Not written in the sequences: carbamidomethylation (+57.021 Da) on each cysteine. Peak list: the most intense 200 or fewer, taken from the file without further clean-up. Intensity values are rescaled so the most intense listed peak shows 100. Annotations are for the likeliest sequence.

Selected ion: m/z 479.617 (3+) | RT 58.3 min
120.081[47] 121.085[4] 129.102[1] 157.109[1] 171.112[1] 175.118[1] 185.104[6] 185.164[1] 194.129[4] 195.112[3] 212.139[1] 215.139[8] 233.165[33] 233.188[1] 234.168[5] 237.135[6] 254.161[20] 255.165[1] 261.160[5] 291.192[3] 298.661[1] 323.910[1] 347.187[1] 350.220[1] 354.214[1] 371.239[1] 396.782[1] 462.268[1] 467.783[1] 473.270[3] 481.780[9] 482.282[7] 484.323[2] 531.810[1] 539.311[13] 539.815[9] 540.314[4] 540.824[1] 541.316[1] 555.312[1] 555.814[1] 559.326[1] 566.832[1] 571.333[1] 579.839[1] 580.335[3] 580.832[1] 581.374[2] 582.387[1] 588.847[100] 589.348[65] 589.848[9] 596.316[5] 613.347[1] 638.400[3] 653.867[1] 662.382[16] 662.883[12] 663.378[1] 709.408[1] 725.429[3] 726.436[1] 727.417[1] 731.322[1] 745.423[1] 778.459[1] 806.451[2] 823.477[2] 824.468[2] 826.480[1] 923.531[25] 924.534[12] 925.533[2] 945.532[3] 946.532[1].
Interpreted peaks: 215.139 is y2 +PV; 371.239 is y3 +R; 484.323 is y4 +L; 581.374 is y5 +P; 291.192 is y5++; 638.400 is y6 +G; 725.429 is y7 +S; 826.480 is y8 +T; 923.531 is y9 +P; 462.268 is y9++; 588.847 is y11++ +PR; 662.382 is y12++ +F; 261.160 is b2 +IF; 354.214 is y3-NH3; 531.810 is y10-NH3++; 579.839 is y11-H2O++; 580.335 is y11-NH3++; 653.867 is y12-NH3++; 233.165 is a2; 254.161 is PR internal; 596.316 is PRPTSG internal; 120.081 is Imm-F; 121.085 is Imm-F iso1; 234.168 is a2 iso1; 255.165 is PR internal iso1; 580.832 is y11-NH3++ iso1; 589.348 is y11++ iso1; 589.848 is y11++ iso2; 662.883 is y12++ iso1; 726.436 is y7 iso1; 924.534 is y9 iso1; 925.533 is y9 iso2
ID: IFPRPTSGPLRPV, 0.99
Modified residues: none
Formula: C67H109N19O16
Share of listed intensity explained: 80%
Measured neutral mass: 1435.829 Da

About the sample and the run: Species of origin: Arabidopsis thaliana. Enzymatic digestion was performed using trypsin. Instrument: Q Exactive (fragmentation by HCD).